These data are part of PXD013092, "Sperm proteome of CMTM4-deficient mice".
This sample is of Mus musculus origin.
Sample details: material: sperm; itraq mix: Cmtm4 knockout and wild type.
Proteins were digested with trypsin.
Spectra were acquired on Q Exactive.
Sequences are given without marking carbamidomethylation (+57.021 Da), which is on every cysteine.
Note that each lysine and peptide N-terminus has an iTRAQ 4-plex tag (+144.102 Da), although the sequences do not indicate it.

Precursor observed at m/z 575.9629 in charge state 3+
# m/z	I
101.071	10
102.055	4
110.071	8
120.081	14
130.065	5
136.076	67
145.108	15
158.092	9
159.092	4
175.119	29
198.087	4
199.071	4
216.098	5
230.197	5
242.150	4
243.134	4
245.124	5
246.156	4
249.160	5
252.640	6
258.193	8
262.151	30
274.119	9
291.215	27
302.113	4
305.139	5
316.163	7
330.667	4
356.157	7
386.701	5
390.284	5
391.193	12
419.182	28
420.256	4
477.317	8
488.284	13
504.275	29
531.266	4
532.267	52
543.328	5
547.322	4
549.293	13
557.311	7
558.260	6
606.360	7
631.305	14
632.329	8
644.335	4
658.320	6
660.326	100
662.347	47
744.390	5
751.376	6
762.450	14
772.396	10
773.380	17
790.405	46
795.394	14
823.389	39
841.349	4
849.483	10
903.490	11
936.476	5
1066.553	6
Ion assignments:
175.12 y1 +R
262.15 y2 +S
391.19 y3 +E
504.28 y4 +I
252.64 y4++
662.35 y6 +SA
790.41 y7 +Q
903.49 y8 +L
1066.55 y9 +Y
305.14 b1 +C
419.18 b3 +GG
532.27 b4 +I
660.33 b5 +Q
823.39 b6 +Y
936.48 b7 +L
158.09 y1-NH3
245.12 y2-NH3
644.34 y6-H2O
772.40 y7-H2O
773.38 y7-NH3
386.70 y7-H2O++
632.33 a5
795.39 a6
198.09 internal QS-H2O
216.10 internal QS
242.15 internal IQ
243.13 internal IE
101.07 imm Q
102.06 imm E
136.08 imm Y
145.11 tag ion
Candidate: CGGIQYLQSAIESR, 0.99
Precursor mass error: +1.8 ppm
Matched intensity: 72%
Bond coverage: 11 of 13
Organism: Mus musculus
Residues the ladder does not order: S9-A10